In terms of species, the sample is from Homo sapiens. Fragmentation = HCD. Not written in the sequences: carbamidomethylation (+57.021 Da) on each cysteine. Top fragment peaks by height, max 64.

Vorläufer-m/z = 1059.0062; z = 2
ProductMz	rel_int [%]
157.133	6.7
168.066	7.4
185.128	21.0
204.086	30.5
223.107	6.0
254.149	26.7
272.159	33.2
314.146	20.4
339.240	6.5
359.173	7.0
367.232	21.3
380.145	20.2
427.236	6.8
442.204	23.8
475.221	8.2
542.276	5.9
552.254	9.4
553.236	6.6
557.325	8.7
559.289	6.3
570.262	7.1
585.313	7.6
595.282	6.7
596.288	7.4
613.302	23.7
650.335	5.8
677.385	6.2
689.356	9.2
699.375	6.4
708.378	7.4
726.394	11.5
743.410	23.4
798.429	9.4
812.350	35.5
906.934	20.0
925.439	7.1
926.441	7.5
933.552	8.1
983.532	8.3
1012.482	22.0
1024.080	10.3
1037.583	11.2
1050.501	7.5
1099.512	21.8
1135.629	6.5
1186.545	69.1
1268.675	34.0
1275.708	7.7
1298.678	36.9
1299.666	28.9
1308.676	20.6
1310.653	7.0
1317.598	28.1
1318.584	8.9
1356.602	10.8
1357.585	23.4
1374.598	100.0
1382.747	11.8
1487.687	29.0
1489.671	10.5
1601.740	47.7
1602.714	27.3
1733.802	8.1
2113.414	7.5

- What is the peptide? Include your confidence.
  1. LASLMNLGMSSSLNQQGAHSA [near certain]

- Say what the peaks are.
  157.13 (a2), 185.13 (b2), 254.15 (b3-18), 272.16 (b3), 314.15 (y3), 359.17 (LMN internal), 367.23 (b4-18), 442.20 (y5), 552.25 (y6-18), 553.24 (y6-17), 570.26 (y6), 613.30 (b6-17), 726.39 (b7-17), 743.41 (b7), 925.44 (y9), 926.44 (y9 iso1), 1012.48 (y10), 1050.50 (p-17^2+), 1099.51 (y11), 1186.55 (y12), 1317.60 (y13), 1356.60 (y14-18), 1357.59 (y14-17), 1374.60 (y14), 1487.69 (y15), 1601.74 (y16)

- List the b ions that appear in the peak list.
  b2, b3 and b7.

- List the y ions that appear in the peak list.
  y3, y5, y6, y9, y10, y11, y12, y13, y14, y15 and y16.